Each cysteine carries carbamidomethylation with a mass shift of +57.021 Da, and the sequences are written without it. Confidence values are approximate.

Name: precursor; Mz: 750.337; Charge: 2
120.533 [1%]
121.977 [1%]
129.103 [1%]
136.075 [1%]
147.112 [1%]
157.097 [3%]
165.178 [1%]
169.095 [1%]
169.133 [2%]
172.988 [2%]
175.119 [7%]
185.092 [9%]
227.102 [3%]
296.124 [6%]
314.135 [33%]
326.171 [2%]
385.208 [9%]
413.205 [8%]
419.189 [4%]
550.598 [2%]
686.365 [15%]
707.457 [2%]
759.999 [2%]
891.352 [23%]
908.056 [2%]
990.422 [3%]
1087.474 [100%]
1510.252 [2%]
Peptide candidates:
1. SPEVPVPEMN[Deamidated]EDR: probable
Elemental formula: C62H98N16O25S; Monoisotopic mass: 1498.6610 Da; Matched intensity: 85%; Cleavages seen: 7 of 12; Order taken from the database: S1-P2, P7-N10, E11-D12
Peak annotations:
a2	157.097
y1	175.119
b2	185.092
int(PE)	227.102
b3-H2O	296.124
b3	314.135
int(PEV)	326.171
a4	385.208
b4	413.205
y3	419.189
y7	891.352
y8	990.422
y9	1087.474

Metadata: Organisms in this study: Spodoptera frugiperda and Trichoplusia ni. Proteins were cut into peptides with trypsin. Fragments with a clear isotope pattern were recalculated as singly charged ions.